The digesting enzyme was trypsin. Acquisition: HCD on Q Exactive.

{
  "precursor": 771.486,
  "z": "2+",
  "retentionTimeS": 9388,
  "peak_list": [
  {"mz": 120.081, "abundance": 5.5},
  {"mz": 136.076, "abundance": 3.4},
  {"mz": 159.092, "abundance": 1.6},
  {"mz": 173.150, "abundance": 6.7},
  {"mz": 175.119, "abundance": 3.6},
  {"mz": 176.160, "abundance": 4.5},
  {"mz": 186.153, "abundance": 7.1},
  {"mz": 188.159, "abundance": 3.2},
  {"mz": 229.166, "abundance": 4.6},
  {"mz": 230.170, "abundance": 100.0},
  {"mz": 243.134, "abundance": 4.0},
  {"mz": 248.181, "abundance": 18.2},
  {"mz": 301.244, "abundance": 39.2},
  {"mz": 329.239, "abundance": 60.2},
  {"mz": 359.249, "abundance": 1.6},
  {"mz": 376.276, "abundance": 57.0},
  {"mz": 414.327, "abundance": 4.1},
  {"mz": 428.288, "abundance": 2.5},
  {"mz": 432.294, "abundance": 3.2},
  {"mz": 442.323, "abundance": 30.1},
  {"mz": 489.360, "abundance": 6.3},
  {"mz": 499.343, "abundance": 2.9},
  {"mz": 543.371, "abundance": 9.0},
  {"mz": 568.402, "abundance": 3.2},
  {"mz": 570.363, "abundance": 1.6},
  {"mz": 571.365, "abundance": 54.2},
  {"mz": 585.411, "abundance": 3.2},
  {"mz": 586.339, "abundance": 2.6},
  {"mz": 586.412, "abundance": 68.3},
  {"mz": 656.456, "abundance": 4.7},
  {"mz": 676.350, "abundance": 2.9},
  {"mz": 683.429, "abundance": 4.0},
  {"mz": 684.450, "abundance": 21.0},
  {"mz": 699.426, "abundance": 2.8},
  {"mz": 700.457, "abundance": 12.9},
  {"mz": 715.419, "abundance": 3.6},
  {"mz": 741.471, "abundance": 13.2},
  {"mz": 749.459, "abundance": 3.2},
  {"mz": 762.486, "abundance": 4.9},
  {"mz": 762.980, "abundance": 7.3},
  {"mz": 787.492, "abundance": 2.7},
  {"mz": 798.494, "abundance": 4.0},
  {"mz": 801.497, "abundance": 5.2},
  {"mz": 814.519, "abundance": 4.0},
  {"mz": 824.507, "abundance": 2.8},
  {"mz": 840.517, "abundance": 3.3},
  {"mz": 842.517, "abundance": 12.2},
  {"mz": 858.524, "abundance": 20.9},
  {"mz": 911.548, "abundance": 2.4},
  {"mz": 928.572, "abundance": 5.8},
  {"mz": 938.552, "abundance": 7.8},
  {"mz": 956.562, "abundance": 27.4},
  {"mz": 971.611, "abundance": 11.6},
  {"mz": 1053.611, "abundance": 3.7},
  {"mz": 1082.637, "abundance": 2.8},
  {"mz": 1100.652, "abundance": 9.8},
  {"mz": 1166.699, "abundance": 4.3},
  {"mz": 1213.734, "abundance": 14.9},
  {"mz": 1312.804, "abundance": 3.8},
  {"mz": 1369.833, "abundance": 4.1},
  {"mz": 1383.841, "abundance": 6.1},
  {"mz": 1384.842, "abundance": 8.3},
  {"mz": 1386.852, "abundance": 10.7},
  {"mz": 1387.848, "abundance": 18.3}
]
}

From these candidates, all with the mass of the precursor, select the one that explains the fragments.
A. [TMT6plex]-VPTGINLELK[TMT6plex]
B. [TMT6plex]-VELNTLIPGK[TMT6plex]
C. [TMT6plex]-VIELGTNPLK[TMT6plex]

Pick C, [TMT6plex]-VIELGTNPLK[TMT6plex].

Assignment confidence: very strong, 99%
Peak labels: 230.17 = cleaved tag | 243.13 = int(IE) | 301.24 = a1 | 329.24 = b1 | 359.25 = y1-NH3 | 376.28 = y1 | 414.33 = a2 | 442.32 = b2 | 489.36 = y2 | 543.37 = a3 | 568.40 = y3-H2O | 571.37 = b3 | 586.41 = y3 | 656.46 = a4 | 683.43 = y4-NH3 | 684.45 = b4 | 700.46 = y4 | 741.47 = b5 | 762.49 = precursor-H2O++ | 762.98 = precursor-NH3++ | 801.50 = y5 | 814.52 = a6 | 824.51 = b6-H2O | 840.52 = y6-H2O | 842.52 = b6 | 858.52 = y6 | 928.57 = a7 | 938.55 = b7-H2O | 956.56 = b7 | 971.61 = y7 | 1053.61 = b8 | 1082.64 = y8-H2O | 1100.65 = y8 | 1166.70 = b9 | 1213.73 = y9